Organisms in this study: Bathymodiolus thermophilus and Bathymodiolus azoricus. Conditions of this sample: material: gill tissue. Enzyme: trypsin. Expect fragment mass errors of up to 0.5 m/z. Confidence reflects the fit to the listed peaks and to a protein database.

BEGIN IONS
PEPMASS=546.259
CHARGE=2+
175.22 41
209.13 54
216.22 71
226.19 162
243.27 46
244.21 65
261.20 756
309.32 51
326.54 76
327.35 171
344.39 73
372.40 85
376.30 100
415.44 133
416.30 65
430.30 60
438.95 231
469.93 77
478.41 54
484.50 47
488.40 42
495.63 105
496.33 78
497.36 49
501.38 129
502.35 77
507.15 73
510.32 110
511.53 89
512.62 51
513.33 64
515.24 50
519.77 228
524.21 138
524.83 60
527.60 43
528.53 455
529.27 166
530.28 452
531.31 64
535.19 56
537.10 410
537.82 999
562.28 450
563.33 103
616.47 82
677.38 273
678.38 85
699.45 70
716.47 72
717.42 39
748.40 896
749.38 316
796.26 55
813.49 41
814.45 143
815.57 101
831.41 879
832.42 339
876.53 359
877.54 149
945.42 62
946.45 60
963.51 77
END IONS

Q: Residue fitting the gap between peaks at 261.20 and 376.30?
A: The peaks are 115.10 apart, matching aspartate (D) with residue mass 115.03.

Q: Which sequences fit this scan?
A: TNKADWDNK, 99%

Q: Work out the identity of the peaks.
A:
y2: 261.20
y3: 376.30
y4: 562.28
y5: 677.38
y6: 748.40
y7: 876.53
y7^2: 438.95
b2: 216.22
b3: 344.39
b5: 530.28
b6: 716.47
b7: 831.41
b8: 945.42
y2-18: 243.27
y2-17: 244.21
b3-17: 327.35
b5-17: 513.33
b6-17: 699.45
b7-18: 813.49
b7-17: 814.45
prec-18^2: 537.10
b5 iso1: 531.31
y4 iso1: 563.33
y5 iso1: 678.38
b6 iso1: 717.42
y6 iso1: 749.38
b7 iso1: 832.42
y7 iso1: 877.54

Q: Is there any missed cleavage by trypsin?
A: 1 in total, after K3.

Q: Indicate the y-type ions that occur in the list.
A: y2, y3, y4, y5, y6 and y7.

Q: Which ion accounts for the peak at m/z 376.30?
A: Ion y3 is the peak at m/z 376.30: the last 3 residues (DNK), charge 1+.